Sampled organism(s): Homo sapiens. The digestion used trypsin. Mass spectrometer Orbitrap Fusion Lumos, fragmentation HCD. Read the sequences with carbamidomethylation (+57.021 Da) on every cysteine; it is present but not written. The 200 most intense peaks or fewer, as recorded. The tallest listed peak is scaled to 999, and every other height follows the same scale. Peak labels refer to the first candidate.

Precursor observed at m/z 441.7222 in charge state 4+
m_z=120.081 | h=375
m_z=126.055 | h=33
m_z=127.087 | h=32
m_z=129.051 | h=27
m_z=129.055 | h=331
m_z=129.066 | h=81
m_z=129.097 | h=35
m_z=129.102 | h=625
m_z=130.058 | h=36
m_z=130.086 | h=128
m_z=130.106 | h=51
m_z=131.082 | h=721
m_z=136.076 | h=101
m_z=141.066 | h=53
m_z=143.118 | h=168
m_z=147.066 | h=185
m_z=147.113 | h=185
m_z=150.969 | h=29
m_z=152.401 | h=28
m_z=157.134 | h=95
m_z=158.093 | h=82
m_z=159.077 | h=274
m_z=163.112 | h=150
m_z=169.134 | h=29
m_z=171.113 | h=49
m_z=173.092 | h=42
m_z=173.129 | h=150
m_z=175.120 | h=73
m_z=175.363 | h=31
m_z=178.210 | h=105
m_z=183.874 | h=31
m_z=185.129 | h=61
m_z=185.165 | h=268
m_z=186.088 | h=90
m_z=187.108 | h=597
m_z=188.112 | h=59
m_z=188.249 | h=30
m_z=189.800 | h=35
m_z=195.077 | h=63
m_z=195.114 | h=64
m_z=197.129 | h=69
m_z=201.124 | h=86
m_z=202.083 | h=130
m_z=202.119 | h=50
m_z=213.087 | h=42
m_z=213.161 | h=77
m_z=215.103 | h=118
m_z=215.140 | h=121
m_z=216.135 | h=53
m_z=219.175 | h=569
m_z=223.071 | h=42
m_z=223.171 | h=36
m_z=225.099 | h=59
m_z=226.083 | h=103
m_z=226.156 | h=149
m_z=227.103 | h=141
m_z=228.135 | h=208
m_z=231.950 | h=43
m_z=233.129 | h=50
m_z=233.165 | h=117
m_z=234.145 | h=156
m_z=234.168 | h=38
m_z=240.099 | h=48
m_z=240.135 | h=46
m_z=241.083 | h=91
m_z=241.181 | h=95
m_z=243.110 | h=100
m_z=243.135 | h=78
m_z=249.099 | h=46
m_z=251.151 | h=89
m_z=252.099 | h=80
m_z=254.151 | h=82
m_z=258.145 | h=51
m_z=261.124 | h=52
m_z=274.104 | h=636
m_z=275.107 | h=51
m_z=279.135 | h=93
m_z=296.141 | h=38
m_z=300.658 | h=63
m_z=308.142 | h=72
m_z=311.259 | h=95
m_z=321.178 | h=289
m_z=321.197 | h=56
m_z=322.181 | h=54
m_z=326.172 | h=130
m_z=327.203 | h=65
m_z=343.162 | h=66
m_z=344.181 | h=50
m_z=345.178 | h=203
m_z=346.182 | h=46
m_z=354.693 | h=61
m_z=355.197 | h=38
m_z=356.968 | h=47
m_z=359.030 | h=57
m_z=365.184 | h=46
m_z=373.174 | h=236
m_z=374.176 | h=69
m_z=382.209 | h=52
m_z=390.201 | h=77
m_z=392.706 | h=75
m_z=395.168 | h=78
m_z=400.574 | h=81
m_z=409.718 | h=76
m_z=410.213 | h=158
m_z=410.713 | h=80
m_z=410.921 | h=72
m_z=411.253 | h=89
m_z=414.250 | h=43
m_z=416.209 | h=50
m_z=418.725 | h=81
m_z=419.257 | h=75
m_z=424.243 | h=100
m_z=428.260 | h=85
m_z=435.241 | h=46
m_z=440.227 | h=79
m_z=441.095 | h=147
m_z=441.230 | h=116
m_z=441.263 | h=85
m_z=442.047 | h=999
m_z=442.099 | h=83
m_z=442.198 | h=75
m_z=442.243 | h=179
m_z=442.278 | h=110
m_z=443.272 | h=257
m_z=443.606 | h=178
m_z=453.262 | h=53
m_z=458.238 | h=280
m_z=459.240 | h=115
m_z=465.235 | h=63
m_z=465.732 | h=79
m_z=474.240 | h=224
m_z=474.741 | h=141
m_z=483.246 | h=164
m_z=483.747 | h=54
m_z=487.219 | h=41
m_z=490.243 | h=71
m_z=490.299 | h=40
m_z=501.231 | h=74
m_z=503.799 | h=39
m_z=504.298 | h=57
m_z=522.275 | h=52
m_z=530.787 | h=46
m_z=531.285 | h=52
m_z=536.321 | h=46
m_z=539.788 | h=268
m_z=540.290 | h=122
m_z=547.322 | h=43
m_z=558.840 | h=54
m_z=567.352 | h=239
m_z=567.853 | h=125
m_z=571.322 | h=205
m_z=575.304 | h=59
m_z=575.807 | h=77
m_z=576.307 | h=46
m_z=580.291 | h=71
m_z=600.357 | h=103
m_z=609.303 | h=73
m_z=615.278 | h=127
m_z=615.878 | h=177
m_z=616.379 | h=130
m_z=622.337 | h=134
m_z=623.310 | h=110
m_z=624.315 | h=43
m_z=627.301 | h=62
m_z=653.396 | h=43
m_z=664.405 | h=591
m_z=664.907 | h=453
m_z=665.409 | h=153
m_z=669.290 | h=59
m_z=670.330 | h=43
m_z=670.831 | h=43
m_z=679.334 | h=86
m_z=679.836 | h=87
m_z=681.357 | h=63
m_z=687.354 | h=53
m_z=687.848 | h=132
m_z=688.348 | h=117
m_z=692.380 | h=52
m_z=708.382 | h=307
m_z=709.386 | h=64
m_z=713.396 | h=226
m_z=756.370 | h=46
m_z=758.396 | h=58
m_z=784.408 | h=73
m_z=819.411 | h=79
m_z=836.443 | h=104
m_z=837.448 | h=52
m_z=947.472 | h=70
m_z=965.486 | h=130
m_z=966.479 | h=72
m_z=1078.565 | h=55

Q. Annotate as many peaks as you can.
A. 131.082 a2, 274.104 b3, 129.102 y1-H2O, 708.382 y6, 321.178 y3, 458.238 y4, 159.077 b2, 539.788 y9^2, 373.174 b4, 474.240 y8-H2O^2, 571.322 y5, 345.178 a4, 147.113 y1, 483.246 y8^2, 410.213 y7-NH3^2, 234.145 y2, 474.741 y8-H2O^2+i, 687.848 y12-NH3^2, 965.486 y8, 130.086 y1-NH3, 615.278 b6, 540.290 y9^2+i, 688.348 y12-NH3^2+i, 459.240 y4+i, 836.443 y7, 418.725 y7^2, 410.713 y7-NH3^2+i, 440.227 y4-H2O, 819.411 y7-NH3, 395.168 internal-EQH, 575.807 y10^2+i, 409.718 y7-H2O^2, 501.231 b5, 947.472 y8-H2O, 374.176 b4+i, 343.162 internal-DVQ, 709.386 y6+i, 354.693 y6^2, 669.290 b7-NH3, 575.304 y10^2, 1078.565 y9, 322.181 y3+i, 483.747 y8^2+i, 141.066 b2-H2O, 687.354 y12-H2O^2, 216.135 y2-H2O, 531.285 y9-H2O^2+i, 837.448 y7+i, 275.107 b3+i, 130.106 y1-H2O+i, 530.787 y9-H2O^2, 346.182 a4+i, 576.307 y10^2+2i, 355.197 y6^2+i

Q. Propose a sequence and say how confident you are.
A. SADVQNALEQHLHSSK
Estimated probability: 0.99
Not ruled out: -

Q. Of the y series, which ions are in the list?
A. y1, y2, y3, y4, y5, y6, y7, y8, y9 and y10.

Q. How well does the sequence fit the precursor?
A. Since the calculated m/z is 441.7222, the error works out to -0.1 ppm.

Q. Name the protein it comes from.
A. Histone-lysine N-methyltransferase SETD5 (SETD5, Q9C0A6), residues 226 to 241.

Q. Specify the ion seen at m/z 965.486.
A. The peak at m/z 965.486 is assigned to y8, which represents the last 8 residues (EQHLHSSK), charge 1+.